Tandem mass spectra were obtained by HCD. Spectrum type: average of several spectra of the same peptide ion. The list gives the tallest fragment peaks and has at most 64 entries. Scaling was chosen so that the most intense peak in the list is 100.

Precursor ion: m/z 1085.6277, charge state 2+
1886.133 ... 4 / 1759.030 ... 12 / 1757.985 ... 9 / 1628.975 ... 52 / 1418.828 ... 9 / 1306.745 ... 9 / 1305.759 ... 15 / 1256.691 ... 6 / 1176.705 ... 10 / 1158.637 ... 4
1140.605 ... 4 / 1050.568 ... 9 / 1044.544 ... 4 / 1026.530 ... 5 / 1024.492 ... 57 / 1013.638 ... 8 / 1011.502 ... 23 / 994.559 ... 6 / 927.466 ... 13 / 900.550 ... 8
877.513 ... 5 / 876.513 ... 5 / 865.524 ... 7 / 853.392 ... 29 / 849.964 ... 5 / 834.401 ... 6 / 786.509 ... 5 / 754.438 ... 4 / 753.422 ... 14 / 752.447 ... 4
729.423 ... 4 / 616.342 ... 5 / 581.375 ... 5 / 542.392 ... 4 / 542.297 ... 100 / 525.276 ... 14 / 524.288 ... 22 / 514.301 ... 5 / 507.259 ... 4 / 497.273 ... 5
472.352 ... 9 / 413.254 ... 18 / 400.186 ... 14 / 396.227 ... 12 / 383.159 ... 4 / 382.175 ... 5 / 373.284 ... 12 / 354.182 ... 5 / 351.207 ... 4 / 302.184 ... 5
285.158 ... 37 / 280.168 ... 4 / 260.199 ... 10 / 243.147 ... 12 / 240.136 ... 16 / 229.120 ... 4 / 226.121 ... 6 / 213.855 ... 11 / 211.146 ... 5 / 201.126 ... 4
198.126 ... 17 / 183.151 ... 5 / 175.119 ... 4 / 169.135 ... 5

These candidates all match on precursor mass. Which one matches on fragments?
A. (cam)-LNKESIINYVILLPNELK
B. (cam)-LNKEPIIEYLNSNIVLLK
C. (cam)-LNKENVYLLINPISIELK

Option B, (cam)-LNKEPIIEYLNSNIVLLK.

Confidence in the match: 99%
Peaks accounted for: 183.151 (int PI-CO), 211.146 (int PI), 243.147 (int NK), 260.199 (y2), 285.158 (b2), 373.284 (y3), 396.227 (b3-NH3), 413.254 (b3), 472.352 (y4), 514.301 (a4), 524.288 (b4-H2O), 525.276 (b4-NH3), 542.297 (b4), 616.342 (int PIIEY), 729.423 (int PIIEYL), 752.447 (b6), 786.509 (y7), 849.964 (b14²⁺), 865.524 (b7), 900.550 (y8), 994.559 (b8), 1013.638 (y9), 1140.605 (b9-NH3), 1176.705 (y10), 1305.759 (y11), 1306.745 (y11 13C), 1418.828 (y12), 1628.975 (y14), 1757.985 (y15), 1886.133 (y16)